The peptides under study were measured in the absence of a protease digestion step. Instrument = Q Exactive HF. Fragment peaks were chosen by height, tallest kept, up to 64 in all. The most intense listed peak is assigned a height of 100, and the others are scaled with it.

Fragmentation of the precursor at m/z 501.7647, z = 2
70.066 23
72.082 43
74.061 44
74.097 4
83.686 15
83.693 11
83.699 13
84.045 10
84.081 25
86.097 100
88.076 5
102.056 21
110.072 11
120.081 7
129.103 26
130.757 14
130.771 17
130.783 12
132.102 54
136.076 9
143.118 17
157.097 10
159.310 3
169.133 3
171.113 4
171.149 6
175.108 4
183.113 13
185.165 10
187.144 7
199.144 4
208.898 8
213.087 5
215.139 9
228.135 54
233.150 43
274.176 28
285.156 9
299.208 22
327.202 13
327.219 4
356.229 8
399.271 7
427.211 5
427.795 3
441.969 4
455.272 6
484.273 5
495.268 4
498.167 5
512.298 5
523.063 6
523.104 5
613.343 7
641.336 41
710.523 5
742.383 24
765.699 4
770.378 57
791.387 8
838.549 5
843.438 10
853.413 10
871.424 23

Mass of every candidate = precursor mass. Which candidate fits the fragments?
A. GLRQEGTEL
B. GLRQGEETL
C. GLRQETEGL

B fits best. For the b and y ions, the match counts are 7 for A, 9 for B and 5 for C.

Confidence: 0.99
Fragment ions: 86.097: immonium L/I | 770.378: b(7) | 132.102: y(1) | 74.061: immonium T | 233.150: y(2) | 641.336: b(6) | 742.383: a(7) | 871.424: b(8) | 102.056: immonium E | 143.118: a(2) | 853.413: b(8)-H2O | 843.438: a(8) | 84.045: immonium E-H2O | 215.139: y(2)-H2O | 613.343: a(6) | 455.272: b(4) | 512.298: b(5) | 427.211: b(8)-H2O²⁺ | 327.219: b(3) | 495.268: b(5)-NH3 | 171.113: b(2)